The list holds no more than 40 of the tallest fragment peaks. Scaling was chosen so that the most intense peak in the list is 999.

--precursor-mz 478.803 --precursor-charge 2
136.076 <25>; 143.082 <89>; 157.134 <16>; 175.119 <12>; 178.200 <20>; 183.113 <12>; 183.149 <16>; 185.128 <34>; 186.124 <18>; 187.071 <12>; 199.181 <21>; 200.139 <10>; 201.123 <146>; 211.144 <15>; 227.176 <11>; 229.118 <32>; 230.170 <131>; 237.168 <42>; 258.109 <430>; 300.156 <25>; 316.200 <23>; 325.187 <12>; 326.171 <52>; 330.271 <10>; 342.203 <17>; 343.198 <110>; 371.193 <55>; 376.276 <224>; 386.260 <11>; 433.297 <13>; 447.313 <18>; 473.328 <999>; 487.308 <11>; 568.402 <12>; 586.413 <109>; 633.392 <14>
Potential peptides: {"AADILPK[TMT6plex]": 0.95}
PTMs: a TMT 6/10/11-plex tag on K7; Calculated mass: 955.5905 Da; Matched intensity: 87%; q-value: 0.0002; From protein: Heat shock protein 75 kDa, mitochondrial (Trap1, Q9CQN1); Protein positions: 378-384
Annotated peaks:
143.08	b2
183.15	int(LP-CO)
187.07	int(AD)
199.18	int(IL-CO)
201.12	int(DI-CO)
211.14	int(LP)
227.18	int(IL)
229.12	int(DI)
230.17	whole tag
258.11	b3
300.16	int(ADI)
342.20	int(DIL)
343.20	a4
371.19	b4
376.28	y1
473.33	y2
568.40	y3-H2O
586.41	y3

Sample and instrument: Biological source: Mus musculus. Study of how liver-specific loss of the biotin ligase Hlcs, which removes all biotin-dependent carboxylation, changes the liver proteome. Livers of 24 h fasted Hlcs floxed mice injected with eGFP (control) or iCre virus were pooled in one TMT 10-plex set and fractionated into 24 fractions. Experimental condition: run type: fraction series; material: liver; genotype: Hlcs floxed; time: 24 h fasted; tmt mix: eGFP-injected control and iCre-injected Hlcs liver knockout; fraction: 19. Cleavage enzyme: trypsin. Precursors were fragmented using HCD; instrument: Orbitrap Fusion Lumos.